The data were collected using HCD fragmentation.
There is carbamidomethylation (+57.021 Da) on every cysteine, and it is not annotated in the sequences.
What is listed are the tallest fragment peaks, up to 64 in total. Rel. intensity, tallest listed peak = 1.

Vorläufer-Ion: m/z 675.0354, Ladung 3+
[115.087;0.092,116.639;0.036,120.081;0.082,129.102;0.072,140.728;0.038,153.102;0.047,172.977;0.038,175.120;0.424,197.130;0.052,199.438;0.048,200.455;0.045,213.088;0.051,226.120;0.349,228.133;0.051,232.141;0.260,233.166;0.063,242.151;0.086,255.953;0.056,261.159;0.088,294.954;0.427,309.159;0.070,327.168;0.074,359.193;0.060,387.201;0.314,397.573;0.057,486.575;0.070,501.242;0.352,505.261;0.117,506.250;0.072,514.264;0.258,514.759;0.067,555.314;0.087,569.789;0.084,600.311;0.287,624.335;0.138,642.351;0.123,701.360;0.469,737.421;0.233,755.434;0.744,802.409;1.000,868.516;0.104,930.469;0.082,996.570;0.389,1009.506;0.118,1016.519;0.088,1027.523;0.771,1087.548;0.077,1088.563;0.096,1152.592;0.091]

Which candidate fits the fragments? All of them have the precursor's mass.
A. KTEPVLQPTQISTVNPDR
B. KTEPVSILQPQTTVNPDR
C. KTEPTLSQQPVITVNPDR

It is B, KTEPVSILQPQTTVNPDR. Match counts for b and y ions: 7 for A, 15 for B and 6 for C.

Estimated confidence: 99%
Assignments:
175.120,y1
197.130,internal-PV
213.088,internal-PD
226.120,internal-QP
242.151,internal-LQ
309.159,internal-PQT-H2O
327.168,internal-PQT
359.193,b3
387.201,y3
501.242,y4
505.261,y9-H2O^2+
514.264,y9^2+
555.314,b5
600.311,y5
624.335,b6-H2O
642.351,b6
701.360,y6
737.421,b7-H2O
755.434,b7
802.409,y7
868.516,b8
930.469,y8
996.570,b9
1009.506,y9-H2O
1027.523,y9